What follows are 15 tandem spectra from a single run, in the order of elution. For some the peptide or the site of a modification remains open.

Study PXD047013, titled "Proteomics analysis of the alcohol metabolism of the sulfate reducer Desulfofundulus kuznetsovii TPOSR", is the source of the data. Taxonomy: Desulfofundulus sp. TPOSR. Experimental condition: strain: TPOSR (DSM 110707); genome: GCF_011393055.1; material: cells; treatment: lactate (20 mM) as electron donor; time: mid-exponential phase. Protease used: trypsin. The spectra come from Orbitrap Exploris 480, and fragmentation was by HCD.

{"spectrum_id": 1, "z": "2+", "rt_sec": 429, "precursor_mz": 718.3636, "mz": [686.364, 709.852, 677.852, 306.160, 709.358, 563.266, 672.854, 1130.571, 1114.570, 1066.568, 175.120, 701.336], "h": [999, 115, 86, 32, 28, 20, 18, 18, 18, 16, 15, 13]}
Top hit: RAM[Oxidation]AVAKEQEMR
Conf.: 90%
Alternative assignments: -
Modifications: oxidation on M3
Elemental formula: C57H102N20O19S2
Backbone bonds with an ion: 3 of 11
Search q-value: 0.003
Peak assignments:
175.120 → y1+
306.160 → y2+
563.266 → y4+
1130.571 → b10+
1066.568 → b10-CH4SO+
686.364 → precursor-CH4SO++
709.358 → precursor-H2O++
709.852 → precursor-NH3++

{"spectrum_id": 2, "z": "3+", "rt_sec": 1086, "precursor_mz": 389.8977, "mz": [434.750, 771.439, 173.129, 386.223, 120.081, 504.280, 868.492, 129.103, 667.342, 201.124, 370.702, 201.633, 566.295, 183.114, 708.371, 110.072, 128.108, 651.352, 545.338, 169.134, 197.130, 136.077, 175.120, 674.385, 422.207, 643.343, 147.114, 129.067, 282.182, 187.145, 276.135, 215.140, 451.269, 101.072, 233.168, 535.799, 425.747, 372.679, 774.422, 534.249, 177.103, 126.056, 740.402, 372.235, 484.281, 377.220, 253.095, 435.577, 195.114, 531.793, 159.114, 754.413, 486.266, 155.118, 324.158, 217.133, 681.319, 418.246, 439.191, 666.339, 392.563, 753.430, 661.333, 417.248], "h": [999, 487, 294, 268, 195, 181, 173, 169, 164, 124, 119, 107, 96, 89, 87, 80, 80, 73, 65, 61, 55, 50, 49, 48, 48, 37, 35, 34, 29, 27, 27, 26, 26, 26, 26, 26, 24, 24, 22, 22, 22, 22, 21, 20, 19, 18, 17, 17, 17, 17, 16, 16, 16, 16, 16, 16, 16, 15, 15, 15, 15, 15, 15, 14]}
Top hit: VTVPPEIREK
Conf.: 99%
Alternative assignments: -
Modifications: none
Elemental formula: C52H90N14O16
Backbone bonds with an ion: 6 of 9
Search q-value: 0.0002
Peak assignments:
147.114 → y1+
545.338 → y4+
674.385 → y5+
771.439 → y6+
386.223 → y6++
868.492 → y7+
434.750 → y7++
484.281 → y8++
201.124 → b2+
129.103 → y1-H2O+
753.430 → y6-H2O+
754.413 → y6-NH3+
377.220 → y6-H2O++
425.747 → y7-H2O++
183.114 → b2-H2O+
282.182 → b3-H2O+
173.129 → a2+
169.134 → internal VP-CO
195.114 → internal PP
197.130 → internal VP
324.158 → internal PPE

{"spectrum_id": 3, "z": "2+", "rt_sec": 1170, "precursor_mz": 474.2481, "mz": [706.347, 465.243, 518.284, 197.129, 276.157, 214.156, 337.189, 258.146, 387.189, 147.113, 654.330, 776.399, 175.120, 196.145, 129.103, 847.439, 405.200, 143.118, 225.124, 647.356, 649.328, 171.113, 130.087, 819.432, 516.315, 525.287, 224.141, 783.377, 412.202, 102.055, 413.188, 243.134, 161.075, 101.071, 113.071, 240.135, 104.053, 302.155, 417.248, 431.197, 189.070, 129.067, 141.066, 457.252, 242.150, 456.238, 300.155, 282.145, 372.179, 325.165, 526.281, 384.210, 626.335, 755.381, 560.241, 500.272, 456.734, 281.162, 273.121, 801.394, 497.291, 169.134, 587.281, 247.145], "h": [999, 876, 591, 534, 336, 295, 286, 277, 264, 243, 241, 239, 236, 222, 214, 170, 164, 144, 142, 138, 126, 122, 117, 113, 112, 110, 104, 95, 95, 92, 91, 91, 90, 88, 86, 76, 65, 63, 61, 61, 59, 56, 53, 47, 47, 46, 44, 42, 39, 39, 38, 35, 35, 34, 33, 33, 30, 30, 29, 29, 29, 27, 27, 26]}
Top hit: QLGMLEEK
Conf.: 99%
Alternative assignments: -
Modifications: none
Elemental formula: C40H70N10O14S
Backbone bonds with an ion: 7 of 7
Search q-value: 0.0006
Peak assignments:
147.113 → y1+
276.157 → y2+
405.200 → y3+
518.284 → y4+
649.328 → y5+
325.165 → y5++
706.347 → y6+
819.432 → y7+
242.150 → b2+
129.103 → y1-H2O+
130.087 → y1-NH3+
258.146 → y2-H2O+
387.189 → y3-H2O+
500.272 → y4-H2O+
224.141 → b2-H2O+
225.124 → b2-NH3+
281.162 → b3-H2O+
282.145 → b3-NH3+
412.202 → b4-H2O+
413.188 → b4-NH3+
525.287 → b5-H2O+
654.330 → b6-H2O+
783.377 → b7-H2O+
101.071 → a1+
214.156 → a2+
465.243 → precursor-H2O++
161.075 → internal GM-CO
189.070 → internal GM
243.134 → internal LE
302.155 → internal LGM
372.179 → internal LEE
102.055 → immonium E
104.053 → immonium M
Probable second peptide in the scan: VAEMVLER [z=2] - b2+ 171.113, y1+ 175.120, b3+ 300.155, y3+ 417.248, b4+ 431.197, y4+ 516.315, y5+ 647.356, y6+ 776.399, y7+ 847.439

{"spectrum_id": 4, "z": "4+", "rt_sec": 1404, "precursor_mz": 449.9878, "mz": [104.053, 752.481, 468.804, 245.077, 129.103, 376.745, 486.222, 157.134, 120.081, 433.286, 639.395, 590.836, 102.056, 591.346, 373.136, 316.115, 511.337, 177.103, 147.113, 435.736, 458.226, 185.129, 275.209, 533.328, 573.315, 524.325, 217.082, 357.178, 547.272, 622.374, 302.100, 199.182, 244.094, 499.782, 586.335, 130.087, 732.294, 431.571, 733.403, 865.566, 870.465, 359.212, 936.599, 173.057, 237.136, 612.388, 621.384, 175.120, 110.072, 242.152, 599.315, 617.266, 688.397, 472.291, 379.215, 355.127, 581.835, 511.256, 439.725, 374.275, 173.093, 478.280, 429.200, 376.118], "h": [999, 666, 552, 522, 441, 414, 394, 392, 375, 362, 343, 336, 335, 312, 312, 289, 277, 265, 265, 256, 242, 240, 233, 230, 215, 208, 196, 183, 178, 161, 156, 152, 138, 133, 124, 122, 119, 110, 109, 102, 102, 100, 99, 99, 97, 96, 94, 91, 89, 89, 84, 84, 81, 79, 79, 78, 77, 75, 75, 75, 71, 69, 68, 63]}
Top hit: IAGDEMDEAIIQHVKK
Conf.: 99%
Alternative assignments: -
Modifications: none
Elemental formula: C77H129N21O26S
Backbone bonds with an ion: 14 of 15
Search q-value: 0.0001
Peak assignments:
147.113 → y1+
275.209 → y2+
374.275 → y3+
511.337 → y4+
639.395 → y5+
752.481 → y6+
376.745 → y6++
865.566 → y7+
433.286 → y7++
936.599 → y8+
468.804 → y8++
533.328 → y9++
590.836 → y10++
185.129 → b2+
242.152 → b3+
357.178 → b4+
486.222 → b5+
617.266 → b6+
732.294 → b7+
129.103 → y1-H2O+
130.087 → y1-NH3+
622.374 → y5-NH3+
524.325 → y9-H2O++
581.835 → y10-H2O++
157.134 → a2+
458.226 → a5+
173.057 → internal GD
217.082 → internal DE-CO
237.136 → internal HV
244.094 → internal AGD
245.077 → internal DE
302.100 → internal GDE
316.115 → internal DEA
373.136 → internal AGDE
376.118 → internal DEM
429.200 → internal DEAI
478.280 → internal IQHV
102.056 → immonium E
104.053 → immonium M
110.072 → immonium H
Probable second peptide in the scan: GFFKHFNISPR [z=3] - y1+ 175.120, y4+ 472.291, y5+ 586.335, y6+ 733.403, y7+ 870.465

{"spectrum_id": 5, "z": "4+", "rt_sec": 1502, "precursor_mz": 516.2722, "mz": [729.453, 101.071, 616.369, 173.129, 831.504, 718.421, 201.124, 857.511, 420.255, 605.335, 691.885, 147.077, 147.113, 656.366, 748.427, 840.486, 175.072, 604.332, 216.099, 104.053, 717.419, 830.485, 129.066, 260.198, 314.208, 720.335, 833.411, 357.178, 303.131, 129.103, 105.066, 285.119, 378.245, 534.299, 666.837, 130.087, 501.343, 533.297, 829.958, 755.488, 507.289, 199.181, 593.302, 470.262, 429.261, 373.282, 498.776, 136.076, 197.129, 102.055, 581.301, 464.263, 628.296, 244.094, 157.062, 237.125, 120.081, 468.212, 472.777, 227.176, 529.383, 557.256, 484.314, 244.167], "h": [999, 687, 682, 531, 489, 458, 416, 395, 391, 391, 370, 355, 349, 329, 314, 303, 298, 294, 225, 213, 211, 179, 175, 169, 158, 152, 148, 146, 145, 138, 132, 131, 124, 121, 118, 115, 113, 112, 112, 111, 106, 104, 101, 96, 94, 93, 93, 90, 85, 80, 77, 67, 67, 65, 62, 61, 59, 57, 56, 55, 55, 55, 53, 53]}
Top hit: MGNTYIAPGRMDPEKIIR
Conf.: 90%
Alternative assignments: -
Modifications: none
Elemental formula: C89H148N26O26S2
Backbone bonds with an ion: 6 of 17
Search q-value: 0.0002
Peak assignments:
529.383 → y4+
378.245 → y6++
656.366 → y11++
691.885 → y12++
748.427 → y13++
829.958 → y14++
102.055 → immonium E
104.053 → immonium M
136.076 → immonium Y
Probable second peptide in the scan: SLLLAGEVTK [z=2] - y1+ 147.113, b2+ 201.124, b3+ 314.208, y5+ 533.297, y6+ 604.332, y7+ 717.419

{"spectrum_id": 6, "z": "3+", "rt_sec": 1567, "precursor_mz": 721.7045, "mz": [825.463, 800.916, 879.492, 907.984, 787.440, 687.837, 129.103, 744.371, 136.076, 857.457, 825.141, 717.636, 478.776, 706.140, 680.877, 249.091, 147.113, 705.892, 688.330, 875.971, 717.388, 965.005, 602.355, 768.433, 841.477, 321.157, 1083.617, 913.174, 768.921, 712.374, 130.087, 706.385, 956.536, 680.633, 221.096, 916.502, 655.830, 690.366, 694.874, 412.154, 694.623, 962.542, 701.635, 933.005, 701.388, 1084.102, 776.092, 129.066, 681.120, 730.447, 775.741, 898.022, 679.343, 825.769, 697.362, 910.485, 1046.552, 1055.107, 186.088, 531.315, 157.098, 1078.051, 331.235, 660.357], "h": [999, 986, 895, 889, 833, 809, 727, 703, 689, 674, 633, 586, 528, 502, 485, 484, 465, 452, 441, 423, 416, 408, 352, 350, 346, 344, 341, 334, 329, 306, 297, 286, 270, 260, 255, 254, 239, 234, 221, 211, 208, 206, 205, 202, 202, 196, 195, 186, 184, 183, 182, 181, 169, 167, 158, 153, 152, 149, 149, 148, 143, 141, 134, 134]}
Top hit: AGGYTLLLPKEDRYYM[Oxidation]TR
Conf.: 90%
Alternative assignments: -
Modifications: oxidation on M16
Elemental formula: C97H151N25O29S
Backbone bonds with an ion: 7 of 17
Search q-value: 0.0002
Peak assignments:
687.837 → y10++
744.371 → y11++
800.916 → y12++
857.457 → y13++
907.984 → y14++
129.066 → b2+
186.088 → b3+
655.830 → y10-CH4SO++
712.374 → y11-CH4SO++
768.921 → y12-CH4SO++
825.463 → y13-CH4SO++
136.076 → immonium Y
Probable second peptide in the scan: M[Oxidation]TYIGHGGKEIVERVLEPEKAAEAIK [z=4] - y1+ 147.113, b2+ 249.091, y3+ 331.235, b3+ 412.154, y5+ 531.315, y6+ 602.355, y7+ 730.447

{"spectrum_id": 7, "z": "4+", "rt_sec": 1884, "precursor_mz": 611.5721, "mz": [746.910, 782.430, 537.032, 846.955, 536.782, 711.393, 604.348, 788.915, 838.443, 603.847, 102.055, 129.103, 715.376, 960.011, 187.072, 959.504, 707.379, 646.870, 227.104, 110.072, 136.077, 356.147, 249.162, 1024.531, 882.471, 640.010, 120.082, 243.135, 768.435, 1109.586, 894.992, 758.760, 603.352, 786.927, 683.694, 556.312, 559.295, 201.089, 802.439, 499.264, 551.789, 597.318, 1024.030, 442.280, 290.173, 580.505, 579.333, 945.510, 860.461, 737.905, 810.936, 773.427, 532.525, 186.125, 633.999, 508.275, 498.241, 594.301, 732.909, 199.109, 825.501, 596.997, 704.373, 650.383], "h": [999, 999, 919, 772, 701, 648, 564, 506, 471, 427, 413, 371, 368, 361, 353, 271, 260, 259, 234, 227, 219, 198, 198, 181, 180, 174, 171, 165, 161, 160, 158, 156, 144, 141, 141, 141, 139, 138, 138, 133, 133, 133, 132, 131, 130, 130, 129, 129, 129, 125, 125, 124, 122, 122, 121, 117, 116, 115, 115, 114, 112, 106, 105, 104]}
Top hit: EGLPEEIVYAVRAHNDAHGLPR
Conf.: 99%
Alternative assignments: -
Modifications: none
Elemental formula: C107H167N33O33
Backbone bonds with an ion: 11 of 21
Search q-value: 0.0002
Peak assignments:
442.280 → y4+
579.333 → y5+
290.173 → y5++
650.383 → y6+
707.379 → y13++
788.915 → y14++
838.443 → y15++
559.295 → y15+++
894.992 → y16++
596.997 → y16+++
959.504 → y17++
640.010 → y17+++
1024.030 → y18++
715.376 → y19+++
536.782 → y19++++
187.072 → b2+
102.055 → a1+
356.147 → internal PEE
110.072 → immonium H
136.077 → immonium Y
537.032 → y19++++ 13C
960.011 → y17++ 13C
1024.531 → y18++ 13C

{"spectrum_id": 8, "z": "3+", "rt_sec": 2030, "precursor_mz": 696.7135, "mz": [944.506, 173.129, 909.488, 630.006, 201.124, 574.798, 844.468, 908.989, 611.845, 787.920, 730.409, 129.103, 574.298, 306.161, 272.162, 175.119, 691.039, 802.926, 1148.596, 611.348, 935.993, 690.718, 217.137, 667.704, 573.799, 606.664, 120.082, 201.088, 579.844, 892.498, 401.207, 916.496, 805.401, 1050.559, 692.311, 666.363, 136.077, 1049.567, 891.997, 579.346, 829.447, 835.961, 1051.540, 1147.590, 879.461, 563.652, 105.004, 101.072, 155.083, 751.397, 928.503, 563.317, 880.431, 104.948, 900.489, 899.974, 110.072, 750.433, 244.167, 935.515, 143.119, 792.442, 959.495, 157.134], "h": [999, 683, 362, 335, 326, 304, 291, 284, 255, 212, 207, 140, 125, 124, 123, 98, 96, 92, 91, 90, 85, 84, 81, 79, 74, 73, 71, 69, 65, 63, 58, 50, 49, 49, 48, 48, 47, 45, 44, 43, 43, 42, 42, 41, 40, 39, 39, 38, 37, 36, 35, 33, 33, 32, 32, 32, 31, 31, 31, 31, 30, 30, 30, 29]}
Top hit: SLAELDKLREKLQEEMR
Conf.: 99%
Alternative assignments: -
Modifications: none
Elemental formula: C88H154N26O30S
Backbone bonds with an ion: 11 of 16
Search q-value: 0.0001
Peak assignments:
175.119 → y1+
306.161 → y2+
692.311 → y5+
805.401 → y6+
666.363 → y10++
730.409 → y11++
787.920 → y12++
844.468 → y13++
908.989 → y14++
944.506 → y15++
630.006 → y15+++
667.704 → y16+++
201.124 → b2+
272.162 → b3+
401.207 → b4+
891.997 → b15++
835.961 → y13-NH3++
899.974 → y14-H2O++
935.993 → y15-NH3++
173.129 → a2+
244.167 → a3+
691.039 → precursor-NH3+++
201.088 → internal AE
101.072 → immonium Q
892.498 → b15++ 13C
909.488 → y14++ 13C

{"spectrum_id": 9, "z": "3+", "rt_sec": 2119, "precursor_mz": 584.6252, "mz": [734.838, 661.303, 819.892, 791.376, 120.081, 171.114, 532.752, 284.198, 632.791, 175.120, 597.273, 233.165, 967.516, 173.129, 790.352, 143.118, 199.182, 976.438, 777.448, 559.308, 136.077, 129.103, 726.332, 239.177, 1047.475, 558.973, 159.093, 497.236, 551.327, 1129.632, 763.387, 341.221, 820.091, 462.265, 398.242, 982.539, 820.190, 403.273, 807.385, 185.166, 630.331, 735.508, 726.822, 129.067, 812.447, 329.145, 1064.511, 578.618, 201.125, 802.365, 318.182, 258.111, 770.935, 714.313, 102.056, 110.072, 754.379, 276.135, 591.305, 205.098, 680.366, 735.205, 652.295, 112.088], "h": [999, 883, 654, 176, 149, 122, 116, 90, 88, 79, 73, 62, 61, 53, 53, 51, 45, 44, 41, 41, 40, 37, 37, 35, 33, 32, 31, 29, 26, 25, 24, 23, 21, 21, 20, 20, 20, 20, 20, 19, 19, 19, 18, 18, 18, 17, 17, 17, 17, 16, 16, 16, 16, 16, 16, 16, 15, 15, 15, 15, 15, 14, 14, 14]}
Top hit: LGLFGAEAWSEEMRR
Conf.: 99%
Alternative assignments: -
Modifications: none
Elemental formula: C77H118N22O23S
Backbone bonds with an ion: 12 of 14
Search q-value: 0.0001
Peak assignments:
175.120 → y1+
462.265 → y3+
591.305 → y4+
807.385 → y6+
497.236 → y7++
532.752 → y8++
597.273 → y9++
632.791 → y10++
661.303 → y11++
734.838 → y12++
791.376 → y13++
819.892 → y14++
171.114 → b2+
284.198 → b3+
790.352 → y6-NH3+
976.438 → y7-NH3+
1047.475 → y8-NH3+
652.295 → y11-H2O++
726.332 → y12-NH3++
143.118 → a2+
578.618 → precursor-H2O+++
129.067 → internal GA
205.098 → internal FG
258.111 → internal GAE
276.135 → internal FGA
318.182 → internal GLF
329.145 → internal GAEA
102.056 → immonium E
112.088 → immonium R-NH3
120.081 → immonium F
159.093 → immonium W

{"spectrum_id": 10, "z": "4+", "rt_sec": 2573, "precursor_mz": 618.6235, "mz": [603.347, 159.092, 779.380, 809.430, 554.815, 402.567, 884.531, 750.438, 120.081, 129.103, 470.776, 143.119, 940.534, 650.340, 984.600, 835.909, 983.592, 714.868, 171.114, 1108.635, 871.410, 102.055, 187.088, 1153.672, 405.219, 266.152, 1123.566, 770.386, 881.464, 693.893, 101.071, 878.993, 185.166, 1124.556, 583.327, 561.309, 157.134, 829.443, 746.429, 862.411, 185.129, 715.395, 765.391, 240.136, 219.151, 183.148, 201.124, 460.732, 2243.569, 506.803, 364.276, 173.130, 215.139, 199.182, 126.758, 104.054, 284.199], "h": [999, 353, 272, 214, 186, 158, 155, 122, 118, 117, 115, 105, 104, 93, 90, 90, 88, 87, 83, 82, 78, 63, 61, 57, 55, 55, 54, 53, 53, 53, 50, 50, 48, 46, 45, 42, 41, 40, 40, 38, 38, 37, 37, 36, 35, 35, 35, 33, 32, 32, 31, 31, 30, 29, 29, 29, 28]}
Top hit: VGLPKFLEVIGLPPAPQMIKAPR
Conf.: 60%
Alternative assignments: -
Peak assignments:
940.534 → y8+
470.776 → y8++
1108.635 → y10+
554.815 → y10++
603.347 → y11++
402.567 → y11+++
884.531 → b8+
983.592 → b9+
129.103 → a2+
143.119 → internal GL-CO
171.114 → internal GL
266.152 → internal PPA
284.199 → internal IGL
101.071 → immonium Q
102.055 → immonium E
104.054 → immonium M
120.081 → immonium F
984.600 → b9+ 13C

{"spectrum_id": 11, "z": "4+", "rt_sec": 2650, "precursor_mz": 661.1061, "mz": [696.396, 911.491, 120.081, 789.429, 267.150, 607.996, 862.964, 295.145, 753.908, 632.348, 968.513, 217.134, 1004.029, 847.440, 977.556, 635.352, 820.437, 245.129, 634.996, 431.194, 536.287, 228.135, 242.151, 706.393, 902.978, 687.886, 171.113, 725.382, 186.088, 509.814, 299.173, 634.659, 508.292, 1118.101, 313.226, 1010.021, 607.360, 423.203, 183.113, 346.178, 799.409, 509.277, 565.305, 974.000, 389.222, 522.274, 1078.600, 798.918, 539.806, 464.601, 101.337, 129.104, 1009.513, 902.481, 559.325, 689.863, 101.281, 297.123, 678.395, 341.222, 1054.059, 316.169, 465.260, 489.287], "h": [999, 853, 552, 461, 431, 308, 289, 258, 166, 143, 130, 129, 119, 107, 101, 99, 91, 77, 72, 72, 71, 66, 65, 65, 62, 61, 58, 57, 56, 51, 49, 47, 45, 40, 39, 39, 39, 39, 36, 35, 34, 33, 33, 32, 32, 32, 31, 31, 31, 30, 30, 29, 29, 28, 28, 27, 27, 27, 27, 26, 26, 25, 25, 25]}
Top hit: FFIGAVANPFADPFEFRVARLEK
Conf.: 90%
Alternative assignments: -
Modifications: none
Elemental formula: C127H185N31O31
Backbone bonds with an ion: 10 of 22
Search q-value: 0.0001
Peak assignments:
509.814 → y8++
696.396 → y11++
464.601 → y11+++
753.908 → y12++
789.429 → y13++
862.964 → y14++
911.491 → y15++
607.996 → y15+++
968.513 → y16++
1004.029 → y17++
295.145 → b2+
536.287 → b5+
635.352 → b6+
706.393 → b7+
820.437 → b8+
129.104 → y1-H2O+
687.886 → y11-NH3++
902.481 → y15-H2O++
902.978 → y15-NH3++
267.150 → a2+
508.292 → a5+
607.360 → a6+
678.395 → a7+
171.113 → internal IG
186.088 → internal AN
217.134 → internal PF-CO
228.135 → internal GAV
242.151 → internal IGA
245.129 → internal PF
299.173 → internal GAVA
316.169 → internal PFA
341.222 → internal IGAV
389.222 → internal FIGA
431.194 → internal PFAD
120.081 → immonium F

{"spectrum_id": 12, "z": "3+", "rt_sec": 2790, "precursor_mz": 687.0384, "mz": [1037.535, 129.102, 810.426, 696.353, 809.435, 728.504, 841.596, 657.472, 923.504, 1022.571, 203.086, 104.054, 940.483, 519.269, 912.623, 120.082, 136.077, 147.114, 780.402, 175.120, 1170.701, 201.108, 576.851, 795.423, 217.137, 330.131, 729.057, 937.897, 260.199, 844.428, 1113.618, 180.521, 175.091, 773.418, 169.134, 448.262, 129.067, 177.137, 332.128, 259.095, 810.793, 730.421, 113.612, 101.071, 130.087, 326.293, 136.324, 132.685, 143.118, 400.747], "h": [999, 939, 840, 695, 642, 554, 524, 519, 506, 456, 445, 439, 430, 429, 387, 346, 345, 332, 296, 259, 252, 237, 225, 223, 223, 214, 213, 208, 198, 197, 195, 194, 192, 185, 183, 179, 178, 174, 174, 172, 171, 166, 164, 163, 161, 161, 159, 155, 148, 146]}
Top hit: LM[Oxidation]LEHLGLVPMLYLNMR
Conf.: 90%
Alternative assignments: -
Modifications: oxidation on M2
Elemental formula: C93H155N23O23S3
Backbone bonds with an ion: 7 of 16
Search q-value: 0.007
Peak assignments:
175.120 → y1+
696.353 → y5+
809.435 → y6+
940.483 → y7+
1037.535 → y8+
519.269 → y8++
810.426 → b7+
923.504 → b8+
1022.571 → b9+
104.054 → immonium M
136.077 → immonium Y

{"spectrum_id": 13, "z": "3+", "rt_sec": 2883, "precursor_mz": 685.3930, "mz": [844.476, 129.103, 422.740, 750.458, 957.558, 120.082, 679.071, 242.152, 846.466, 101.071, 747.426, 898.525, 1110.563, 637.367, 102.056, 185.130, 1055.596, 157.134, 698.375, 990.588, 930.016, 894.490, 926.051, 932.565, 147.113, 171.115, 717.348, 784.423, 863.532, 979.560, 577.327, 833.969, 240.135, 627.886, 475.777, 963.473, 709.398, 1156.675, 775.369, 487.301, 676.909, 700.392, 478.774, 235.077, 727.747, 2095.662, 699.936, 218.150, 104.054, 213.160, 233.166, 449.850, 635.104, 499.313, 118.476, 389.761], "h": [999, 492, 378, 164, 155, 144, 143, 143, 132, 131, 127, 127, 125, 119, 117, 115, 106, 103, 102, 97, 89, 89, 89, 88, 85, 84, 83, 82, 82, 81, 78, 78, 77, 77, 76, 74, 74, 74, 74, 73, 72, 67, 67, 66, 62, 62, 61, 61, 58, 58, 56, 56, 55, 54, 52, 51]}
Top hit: LGPIQQIISM[Oxidation]IPGLGNMKK
Conf.: 90%
Alternative assignments: -
Modifications: oxidation on M10
Elemental formula: C91H160N24O25S2
Backbone bonds with an ion: 8 of 18
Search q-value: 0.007
Peak assignments:
147.113 → y1+
747.426 → y7+
844.476 → y8+
422.740 → y8++
957.558 → y9+
709.398 → y13++
171.115 → b2+
637.367 → b6+
750.458 → b7+
863.532 → b8+
129.103 → y1-H2O+
700.392 → y13-H2O++
932.565 → b9-H2O+
101.071 → immonium Q
104.054 → immonium M

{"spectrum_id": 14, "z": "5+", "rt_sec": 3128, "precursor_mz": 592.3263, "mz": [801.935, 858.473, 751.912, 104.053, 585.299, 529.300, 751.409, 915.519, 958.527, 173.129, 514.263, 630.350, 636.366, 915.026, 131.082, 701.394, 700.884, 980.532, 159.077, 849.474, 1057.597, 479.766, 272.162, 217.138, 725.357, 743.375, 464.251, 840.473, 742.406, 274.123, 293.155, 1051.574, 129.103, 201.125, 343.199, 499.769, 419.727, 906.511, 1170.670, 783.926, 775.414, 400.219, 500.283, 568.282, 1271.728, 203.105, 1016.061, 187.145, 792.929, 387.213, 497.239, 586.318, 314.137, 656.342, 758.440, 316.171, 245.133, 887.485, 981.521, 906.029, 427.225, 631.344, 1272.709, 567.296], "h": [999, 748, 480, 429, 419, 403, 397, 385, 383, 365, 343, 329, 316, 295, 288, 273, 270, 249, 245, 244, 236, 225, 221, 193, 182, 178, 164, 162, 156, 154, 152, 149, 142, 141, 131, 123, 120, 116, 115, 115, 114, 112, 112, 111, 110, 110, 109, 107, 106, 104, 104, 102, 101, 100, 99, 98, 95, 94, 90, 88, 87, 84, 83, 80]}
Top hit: SALQNAASIAAMILTTETLVAEKPEKEK
Conf.: 99%
Alternative assignments: -
Modifications: none
Elemental formula: C128H221N33O44S
Backbone bonds with an ion: 22 of 27
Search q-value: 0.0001
Peak assignments:
630.350 → y5+
758.440 → y6+
887.485 → y7+
958.527 → y8+
479.766 → y8++
1057.597 → y9+
529.300 → y9++
1170.670 → y10+
1271.728 → y11+
636.366 → y11++
700.884 → y12++
751.409 → y13++
801.935 → y14++
858.473 → y15++
915.026 → y16++
980.532 → y17++
1016.061 → y18++
1051.574 → y19++
701.394 → y19+++
159.077 → b2+
272.162 → b3+
400.219 → b4+
514.263 → b5+
585.299 → b6+
656.342 → b7+
743.375 → b8+
129.103 → y1-H2O+
742.406 → y13-H2O++
792.929 → y14-H2O++
849.474 → y15-H2O++
906.029 → y16-H2O++
906.511 → y16-NH3++
497.239 → b5-NH3+
567.296 → b6-H2O+
568.282 → b6-NH3+
725.357 → b8-H2O+
131.082 → a2+
173.129 → internal SI-CO
201.125 → internal SI
203.105 → internal TT
217.138 → internal MI-CO
245.133 → internal MI
274.123 → internal AAM
316.171 → internal AMI
343.199 → internal AASI
104.053 → immonium M
751.912 → y13++ 13C
915.519 → y16++ 13C

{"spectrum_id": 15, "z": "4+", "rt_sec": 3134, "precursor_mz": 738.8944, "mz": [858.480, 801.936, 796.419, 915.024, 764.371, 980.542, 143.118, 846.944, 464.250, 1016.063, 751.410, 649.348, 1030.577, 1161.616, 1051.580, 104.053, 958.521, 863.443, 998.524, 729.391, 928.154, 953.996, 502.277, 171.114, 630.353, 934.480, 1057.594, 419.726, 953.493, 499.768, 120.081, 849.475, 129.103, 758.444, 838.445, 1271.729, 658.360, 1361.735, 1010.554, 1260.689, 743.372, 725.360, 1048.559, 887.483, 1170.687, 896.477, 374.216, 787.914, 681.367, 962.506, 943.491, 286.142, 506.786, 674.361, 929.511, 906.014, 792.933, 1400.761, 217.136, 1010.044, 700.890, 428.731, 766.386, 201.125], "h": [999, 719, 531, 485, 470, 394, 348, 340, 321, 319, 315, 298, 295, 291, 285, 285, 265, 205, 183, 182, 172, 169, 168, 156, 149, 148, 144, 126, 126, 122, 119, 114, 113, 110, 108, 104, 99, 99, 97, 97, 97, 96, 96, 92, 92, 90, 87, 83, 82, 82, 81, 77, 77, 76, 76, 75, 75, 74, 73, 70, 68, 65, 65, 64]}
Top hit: AVDFGRVLTAMVTPFGKDLAVDFQQAR
Conf.: 99%
Alternative assignments: -
Modifications: none
Elemental formula: C133H210N36O38S
Backbone bonds with an ion: 14 of 26
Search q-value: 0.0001
Peak assignments:
374.216 → y3+
502.277 → y4+
649.348 → y5+
764.371 → y6+
863.443 → y7+
934.480 → y8+
674.361 → y12++
796.419 → y14++
846.944 → y15++
896.477 → y16++
928.154 → y25+++
171.114 → b2+
286.142 → b3+
858.480 → b8+
1030.577 → b10+
1161.616 → b11+
1260.689 → b12+
1361.735 → b13+
681.367 → b13++
1010.044 → b19++
787.914 → y14-NH3++
506.786 → b10-H2O++
887.483 → b17-NH3++
143.118 → a2+
201.125 → internal VT
658.360 → internal PFGKDL
104.053 → immonium M
120.081 → immonium F
1010.554 → b19++ 13C